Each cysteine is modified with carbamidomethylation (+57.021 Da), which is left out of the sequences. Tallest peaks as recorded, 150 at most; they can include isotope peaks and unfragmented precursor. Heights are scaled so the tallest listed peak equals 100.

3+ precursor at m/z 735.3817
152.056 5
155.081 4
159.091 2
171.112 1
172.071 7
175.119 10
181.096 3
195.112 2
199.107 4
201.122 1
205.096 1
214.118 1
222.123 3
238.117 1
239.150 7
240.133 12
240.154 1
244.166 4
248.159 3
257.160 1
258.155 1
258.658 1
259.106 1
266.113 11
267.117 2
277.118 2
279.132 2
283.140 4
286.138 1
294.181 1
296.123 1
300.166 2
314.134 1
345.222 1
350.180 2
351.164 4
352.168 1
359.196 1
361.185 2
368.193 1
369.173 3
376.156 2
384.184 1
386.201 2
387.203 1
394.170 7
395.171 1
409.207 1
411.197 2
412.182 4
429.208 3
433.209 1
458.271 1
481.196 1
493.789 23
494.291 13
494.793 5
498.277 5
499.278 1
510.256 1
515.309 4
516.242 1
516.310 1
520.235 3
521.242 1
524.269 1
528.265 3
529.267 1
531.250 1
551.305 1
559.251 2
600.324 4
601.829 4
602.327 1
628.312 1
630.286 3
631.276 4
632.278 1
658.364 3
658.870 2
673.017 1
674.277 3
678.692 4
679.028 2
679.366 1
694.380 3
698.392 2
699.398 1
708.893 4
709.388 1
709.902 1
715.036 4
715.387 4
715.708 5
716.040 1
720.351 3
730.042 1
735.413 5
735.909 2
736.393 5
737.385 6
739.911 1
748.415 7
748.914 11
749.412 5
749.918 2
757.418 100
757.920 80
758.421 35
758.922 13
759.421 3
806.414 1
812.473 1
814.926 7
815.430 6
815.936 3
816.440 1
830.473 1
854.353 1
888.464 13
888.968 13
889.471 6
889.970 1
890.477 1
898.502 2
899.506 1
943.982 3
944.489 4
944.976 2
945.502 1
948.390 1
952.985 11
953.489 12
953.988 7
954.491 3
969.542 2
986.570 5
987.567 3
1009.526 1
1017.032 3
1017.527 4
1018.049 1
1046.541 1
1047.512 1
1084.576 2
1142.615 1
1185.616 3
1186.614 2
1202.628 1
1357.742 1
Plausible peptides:
1. (+43.01)-QKEFDPTITDASLSLPSRR | 0.99
Mods: carbamylation on the N-terminus
Elemental formula: C94H154N28O33
Calculated monoisotopic mass: 2203.1233 Da
Precursor mass error: -0.0 ppm
Bond coverage: 13 of 18
Protein match: Caldesmon (CALD1, Q05682)
Measured neutral mass: 2203.123 Da
Order taken from the database: S12-L15, P16-R18
Assigned peaks: 175.119 y1, 515.309 y4, 258.155 y4++, 458.271 y8++, 986.570 y9, 493.789 y9++, 551.305 y10++, 601.829 y11++, 658.364 y12++, 708.893 y13++, 757.418 y14++, 814.926 y15++, 888.464 y16++, 952.985 y17++, 1017.032 y18++, 172.071 b1, 300.166 b2, 429.208 b3, 498.277 y4-NH3, 698.392 y6-NH3, 898.502 y8-NH3, 969.542 y9-NH3, 1084.576 y10-NH3, 1185.616 y11-NH3, 748.415 y14-H2O++, 806.414 y15-NH3++, 943.982 y17-H2O++, 283.140 b2-NH3, 411.197 b3-H2O, 412.182 b3-NH3, 559.251 b4-NH3, 674.277 b5-NH3, 171.112 PT-CO internal, 181.096 PT-H2O internal, 199.107 PT internal, 201.122 SL internal, 259.106 EF-H2O internal, 277.118 EF internal, 296.123 DPT-H2O internal, 314.134 DPT internal, 520.235 KEFD internal, 528.265 PTITD internal, 494.291 y9++ isotope, 494.793 y9++ 2nd isotope, 499.278 y4-NH3 isotope, 516.310 y4 isotope, 521.242 KEFD internal isotope, 529.267 PTITD internal isotope, 602.327 y11++ isotope, 658.870 y12++ isotope, 699.398 y6-NH3 isotope, 748.914 y14-H2O++ isotope, 749.412 y14-H2O++ 2nd isotope, 749.918 y14-H2O++ 3rd isotope, 757.920 y14++ isotope, 758.421 y14++ 2nd isotope, 758.922 y14++ 3rd isotope, 815.430 y15++ isotope, 815.936 y15++ 2nd isotope, 816.440 y15++ 3rd isotope, 888.968 y16++ isotope, 889.471 y16++ 2nd isotope, 889.970 y16++ 3rd isotope, 899.506 y8-NH3 isotope, 944.489 y17-H2O++ isotope, 953.489 y17++ isotope, 953.988 y17++ 2nd isotope, 954.491 y17++ 3rd isotope, 987.567 y9 isotope, 1017.527 y18++ isotope, 1186.614 y11-NH3 isotope

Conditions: The specimen is from Homo sapiens. Sample conditions: material: lung tissue; clinical group: adjacent non-tumor lung; method: label-free LC-MS/MS, Q Exactive, basic reversed-phase fractionation; fraction: bRPLC fraction 05. Cleaved with trypsin. Method used for fragmentation: HCD.